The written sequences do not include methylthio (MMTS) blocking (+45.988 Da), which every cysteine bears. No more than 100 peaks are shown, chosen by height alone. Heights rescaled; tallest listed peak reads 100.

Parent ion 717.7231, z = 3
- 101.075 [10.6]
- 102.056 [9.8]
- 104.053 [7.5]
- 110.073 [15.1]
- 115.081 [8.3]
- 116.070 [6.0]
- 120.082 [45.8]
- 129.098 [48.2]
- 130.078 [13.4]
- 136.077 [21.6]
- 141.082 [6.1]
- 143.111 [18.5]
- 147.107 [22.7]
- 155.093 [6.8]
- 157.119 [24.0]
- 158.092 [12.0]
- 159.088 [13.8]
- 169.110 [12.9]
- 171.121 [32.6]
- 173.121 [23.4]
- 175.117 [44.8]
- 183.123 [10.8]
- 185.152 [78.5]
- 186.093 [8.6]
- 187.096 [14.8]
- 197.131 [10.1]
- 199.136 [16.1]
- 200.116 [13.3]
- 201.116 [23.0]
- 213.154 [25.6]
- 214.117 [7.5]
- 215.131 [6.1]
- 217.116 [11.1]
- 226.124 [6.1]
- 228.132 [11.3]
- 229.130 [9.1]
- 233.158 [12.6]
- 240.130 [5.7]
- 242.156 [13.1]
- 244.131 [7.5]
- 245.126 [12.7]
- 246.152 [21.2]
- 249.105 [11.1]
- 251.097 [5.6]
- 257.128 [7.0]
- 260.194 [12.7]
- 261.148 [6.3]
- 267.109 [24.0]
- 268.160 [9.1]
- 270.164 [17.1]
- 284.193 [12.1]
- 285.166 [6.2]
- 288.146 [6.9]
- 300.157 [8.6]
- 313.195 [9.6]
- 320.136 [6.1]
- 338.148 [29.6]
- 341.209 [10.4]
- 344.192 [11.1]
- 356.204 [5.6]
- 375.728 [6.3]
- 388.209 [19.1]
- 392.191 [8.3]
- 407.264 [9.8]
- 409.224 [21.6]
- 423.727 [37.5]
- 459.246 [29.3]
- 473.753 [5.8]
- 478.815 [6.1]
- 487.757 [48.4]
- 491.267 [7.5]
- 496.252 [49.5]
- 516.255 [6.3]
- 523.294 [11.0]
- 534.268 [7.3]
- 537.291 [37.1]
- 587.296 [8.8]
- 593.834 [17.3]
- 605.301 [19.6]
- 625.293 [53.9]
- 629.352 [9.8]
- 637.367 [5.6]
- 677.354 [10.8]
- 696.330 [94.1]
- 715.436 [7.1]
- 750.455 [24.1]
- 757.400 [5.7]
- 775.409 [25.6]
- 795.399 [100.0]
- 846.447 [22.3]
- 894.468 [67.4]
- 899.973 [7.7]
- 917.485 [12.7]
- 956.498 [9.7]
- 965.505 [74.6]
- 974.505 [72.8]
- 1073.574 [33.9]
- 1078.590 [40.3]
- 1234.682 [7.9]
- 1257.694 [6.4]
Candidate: EHAPVALGAAGVLAVVAESYAR - 0.99
Mods: none | Chemical formula: C96H155N27O29 | Explained intensity: 58% | Measured neutral mass: 2150.147 Da
Fragment ions: a1 (102.056); imm H (110.073); imm Y (136.077); y1-NH3 (158.092); y1 (175.117); int(PV) (197.131); y2-NH3 (229.130); b2 (267.109); int(VAE) (300.157); b3-H2O (320.136); b3 (338.148); b8++ (388.209); y3-NH3 (392.191); y3 (409.224); b9++ (423.727); b10++ (459.246); b11++ (487.757); y4 (496.252); b5-H2O (516.255); b5 (534.268); b12++ (537.291); b6-H2O (587.296); b13++ (593.834); b6 (605.301); y5 (625.293); b14++ (629.352); y6 (696.330); b8-H2O (757.400); b8 (775.409); y7 (795.399); b9 (846.447); y8 (894.468); b10 (917.485); b11-H2O (956.498); y9 (965.505); b11 (974.505); b12 (1073.574); y10 (1078.590); y12 (1234.682); b14 (1257.694)

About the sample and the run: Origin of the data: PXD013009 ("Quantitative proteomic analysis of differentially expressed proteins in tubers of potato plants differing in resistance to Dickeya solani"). Taxon: Solanum tuberosum. Experimental condition: material: tuber tissue. Enzymatic digestion was performed using trypsin. Mass spectrometer used: Q Exactive.